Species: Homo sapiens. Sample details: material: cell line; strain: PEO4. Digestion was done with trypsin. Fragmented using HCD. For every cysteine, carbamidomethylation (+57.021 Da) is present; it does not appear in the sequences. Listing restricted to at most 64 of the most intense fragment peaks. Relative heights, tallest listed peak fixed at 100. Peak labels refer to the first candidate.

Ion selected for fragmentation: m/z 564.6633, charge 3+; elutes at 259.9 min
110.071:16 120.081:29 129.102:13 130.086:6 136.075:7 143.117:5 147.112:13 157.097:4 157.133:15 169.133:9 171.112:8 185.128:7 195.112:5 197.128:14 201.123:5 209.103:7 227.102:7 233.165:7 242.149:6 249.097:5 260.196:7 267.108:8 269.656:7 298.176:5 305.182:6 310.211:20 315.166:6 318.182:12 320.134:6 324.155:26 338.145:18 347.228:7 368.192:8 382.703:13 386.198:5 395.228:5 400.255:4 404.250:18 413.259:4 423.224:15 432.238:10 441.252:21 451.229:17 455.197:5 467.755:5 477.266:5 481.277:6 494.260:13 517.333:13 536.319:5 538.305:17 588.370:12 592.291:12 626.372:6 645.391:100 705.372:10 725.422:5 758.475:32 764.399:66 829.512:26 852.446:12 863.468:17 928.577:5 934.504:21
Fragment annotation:
| m/z | ion |
|---|---|
| 147.112 | y1 +K |
| 260.196 | y2 +I |
| 347.228 | y3 +S |
| 404.250 | y4 +G |
| 517.333 | y5 +L |
| 588.370 | y6 +A |
| 645.391 | y7 +G |
| 758.475 | y8 +I |
| 829.512 | y9 +A |
| 928.577 | y10 +V |
| 626.372 | y13(2+) +PPE |
| 197.128 | b2 +PV |
| 310.211 | b3 +I |
| 441.252 | b4 +M |
| 538.305 | b5 +P |
| 764.399 | b7 +PE |
| 863.468 | b8 +V |
| 934.504 | b9 +A |
| 129.102 | y1-H2O |
| 130.086 | y1-NH3 |
| 169.133 | a2 |
| 413.259 | a4 |
| 143.117 | VA-CO internal |
| 157.133 | AI-CO internal |
| 171.112 | VA internal |
| 185.128 | AI internal |
| 195.112 | PP internal |
| 201.123 | SI internal |
| 227.102 | PE internal |
| 242.149 | AIG internal |
| 324.155 | PPE internal |
| 423.224 | PPEV internal |
| 455.197 | MPPE internal |
| 494.260 | PPEVA internal |
Sequence: PVIMPPEVAIGALGSIK, probability 0.99
Mods: none; Error: -0.6 ppm; Intensity explained: 68%; Protein: Lipoamide acyltransferase component of branched-chain alpha-keto acid dehydrogenase complex, mitochondrial (DBT, P11182); Residues whose order the peaks leave open: P1-V2, P6-E7